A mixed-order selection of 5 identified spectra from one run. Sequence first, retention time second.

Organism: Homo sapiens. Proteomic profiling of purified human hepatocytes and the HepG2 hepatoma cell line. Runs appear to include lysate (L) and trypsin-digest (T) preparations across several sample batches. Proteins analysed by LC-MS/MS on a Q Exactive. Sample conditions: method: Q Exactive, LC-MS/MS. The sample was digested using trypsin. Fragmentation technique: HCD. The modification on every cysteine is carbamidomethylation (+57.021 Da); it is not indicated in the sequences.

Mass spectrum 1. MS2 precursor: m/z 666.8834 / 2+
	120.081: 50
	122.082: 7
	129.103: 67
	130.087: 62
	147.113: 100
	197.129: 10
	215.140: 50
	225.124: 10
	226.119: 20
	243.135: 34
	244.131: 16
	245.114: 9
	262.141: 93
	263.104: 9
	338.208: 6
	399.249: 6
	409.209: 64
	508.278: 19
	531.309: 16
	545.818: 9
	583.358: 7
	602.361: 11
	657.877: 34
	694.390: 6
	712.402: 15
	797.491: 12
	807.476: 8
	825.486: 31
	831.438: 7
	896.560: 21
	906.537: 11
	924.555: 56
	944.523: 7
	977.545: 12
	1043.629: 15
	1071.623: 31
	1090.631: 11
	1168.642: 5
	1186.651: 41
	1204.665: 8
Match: ELIAREIVFDK
Conf.: high
Other candidates: -
Annotation:
y_1: 147.113
y_2: 262.141
y_1-H2O: 129.103
y_3: 409.209
y_1-NH3: 130.087
b_8: 924.555
F immonium: 120.081
a_2: 215.140
b_10: 1186.651
p-H2O++: 657.877
b_2: 243.135
b_9: 1071.623
b_7: 825.486
a_8: 896.560
y_4: 508.278
y_2-H2O: 244.131
b_6: 712.402
a_9: 1043.629
a_7: 797.491
y_8: 977.545
y_9: 1090.631
b_8-H2O: 906.537
y_10++: 602.361
b_2-H2O: 225.124
y_2-NH3: 245.114
y_9++: 545.818
internal-FD: 263.104
b_7-H2O: 807.476
b_5: 583.358
b_6-H2O: 694.390
b_3-H2O: 338.208
b_10-H2O: 1168.642
Elution time: 107.4 minutes

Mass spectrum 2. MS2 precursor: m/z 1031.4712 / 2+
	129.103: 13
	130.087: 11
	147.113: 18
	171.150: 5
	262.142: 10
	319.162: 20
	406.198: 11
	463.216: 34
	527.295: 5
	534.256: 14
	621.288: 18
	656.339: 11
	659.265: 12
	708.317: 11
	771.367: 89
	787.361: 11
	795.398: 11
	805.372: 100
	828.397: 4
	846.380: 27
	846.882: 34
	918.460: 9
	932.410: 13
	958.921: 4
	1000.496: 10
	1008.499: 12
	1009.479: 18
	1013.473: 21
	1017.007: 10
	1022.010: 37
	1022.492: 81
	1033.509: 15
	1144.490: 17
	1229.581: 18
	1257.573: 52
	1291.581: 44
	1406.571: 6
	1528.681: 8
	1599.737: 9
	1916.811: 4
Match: VVGDREN(+0.98)GSDNLPSSAGSGDK
Conf.: high
Other candidates: -
Annotation:
y_9: 805.372
b_7: 771.367
b_12: 1257.573
y_14: 1291.581
y_5: 463.216
y_17++ isotope: 846.882
y_17++: 846.380
y_3: 319.162
a_12: 1229.581
y_7: 621.288
y_1: 147.113
b_11: 1144.490
y_6: 534.256
y_1-H2O: 129.103
y_19++: 932.410
b_6: 656.339
y_9-H2O: 787.361
y_4: 406.198
y_1-NH3: 130.087
y_8: 708.317
y_2: 262.142
b_16: 1599.737
y_10: 918.460
b_15: 1528.681
b_5: 527.295
a_2: 171.150
b_8: 828.397
Elution time: 45.2 minutes

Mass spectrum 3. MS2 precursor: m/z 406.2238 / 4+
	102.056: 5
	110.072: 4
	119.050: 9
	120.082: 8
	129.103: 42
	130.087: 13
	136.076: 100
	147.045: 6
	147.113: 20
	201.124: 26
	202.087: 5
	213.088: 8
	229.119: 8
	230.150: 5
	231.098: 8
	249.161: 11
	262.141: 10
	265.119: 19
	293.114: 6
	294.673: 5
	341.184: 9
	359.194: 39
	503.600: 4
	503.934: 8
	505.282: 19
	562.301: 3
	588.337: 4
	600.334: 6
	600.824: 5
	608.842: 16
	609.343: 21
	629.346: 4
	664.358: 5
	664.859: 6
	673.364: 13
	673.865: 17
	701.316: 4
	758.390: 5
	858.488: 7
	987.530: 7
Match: IYELRVMETKPDK
Conf.: high
Other candidates: -
Annotation:
Y immonium: 136.076
y_1-H2O: 129.103
y_3: 359.194
y_10++ isotope: 609.343
y_1: 147.113
internal-YE-CO: 265.119
y_11++ isotope: 673.865
y_10++: 608.842
y_1-NH3: 130.087
y_11++: 673.364
a_2: 249.161
y_2: 262.141
y_3-H2O: 341.184
internal-ET: 231.098
internal-PD: 213.088
y_10-NH3++: 600.334
internal-YE: 293.114
y_11-H2O++ isotope: 664.859
E immonium: 102.056
y_11-H2O++: 664.358
y_5++: 294.673
internal-TK: 230.150
y_5: 588.337
y_12+++: 503.600
internal-YELR: 562.301
Elution time: 73.4 minutes

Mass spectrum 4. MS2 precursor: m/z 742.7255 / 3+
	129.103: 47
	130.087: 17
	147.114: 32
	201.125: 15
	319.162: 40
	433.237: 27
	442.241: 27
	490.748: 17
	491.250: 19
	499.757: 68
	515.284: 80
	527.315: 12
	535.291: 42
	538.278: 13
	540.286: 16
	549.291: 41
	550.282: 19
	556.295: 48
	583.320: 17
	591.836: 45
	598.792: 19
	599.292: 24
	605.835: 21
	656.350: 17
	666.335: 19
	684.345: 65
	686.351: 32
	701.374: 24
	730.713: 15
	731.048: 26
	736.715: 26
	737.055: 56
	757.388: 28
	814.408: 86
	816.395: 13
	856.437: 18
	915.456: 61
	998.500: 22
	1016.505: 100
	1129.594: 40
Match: EQRAAQKADVLTTGAGNPVGDK
Conf.: high
Other candidates: -
Annotation:
y_11: 1016.505
y_9: 814.408
y_5: 515.284
b_9++: 499.757
b_6: 684.345
y_10: 915.456
p-NH3+++: 737.055
y_12-H2O++: 556.295
y_1-H2O: 129.103
b_10++: 549.291
y_12: 1129.594
y_3: 319.162
y_7: 686.351
y_1: 147.114
y_8: 757.388
b_8++: 442.241
b_8-H2O++: 433.237
p-H2O+++: 736.715
b_9: 998.500
b_11++: 605.835
b_9-H2O++ isotope: 491.250
b_6-H2O: 666.335
b_17++: 856.437
y_1-NH3: 130.087
b_12++: 656.350
b_9-H2O++: 490.748
b_10-H2O++: 540.286
b_5-H2O: 538.278
Elution time: 56.5 minutes

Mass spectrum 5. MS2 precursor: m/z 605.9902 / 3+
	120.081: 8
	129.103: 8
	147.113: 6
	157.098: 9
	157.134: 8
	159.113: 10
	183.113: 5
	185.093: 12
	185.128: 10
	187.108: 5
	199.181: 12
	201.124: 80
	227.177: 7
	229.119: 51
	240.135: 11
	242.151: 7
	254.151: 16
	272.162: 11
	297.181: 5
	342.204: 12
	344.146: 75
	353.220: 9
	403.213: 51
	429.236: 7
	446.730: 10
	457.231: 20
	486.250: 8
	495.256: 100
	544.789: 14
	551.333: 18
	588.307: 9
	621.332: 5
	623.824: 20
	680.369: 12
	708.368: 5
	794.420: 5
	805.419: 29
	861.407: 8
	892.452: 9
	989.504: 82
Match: DLDLLASVPSPSSSGSRK
Conf.: high
Other candidates: -
Annotation:
y_10++: 495.256
y_10: 989.504
a_2: 201.124
b_3: 344.146
b_2: 229.119
y_8++: 403.213
y_8: 805.419
y_13++: 623.824
b_4: 457.231
internal-LAS-H2O: 254.151
y_11++: 544.789
internal-PS: 185.093
y_14++: 680.369
internal-LDL: 342.204
internal-LL-CO: 199.181
internal-LAS: 272.162
y_9++: 446.730
internal-SV-CO: 159.113
internal-LA: 185.128
y_12++: 588.307
internal-PS-CO: 157.098
y_9: 892.452
internal-LA-CO: 157.134
y_1-H2O: 129.103
y_10-H2O++: 486.250
internal-LL: 227.177
a_4: 429.236
y_1: 147.113
y_6: 621.332
y_16++: 794.420
internal-SV: 187.108
y_7: 708.368
Elution time: 131.0 minutes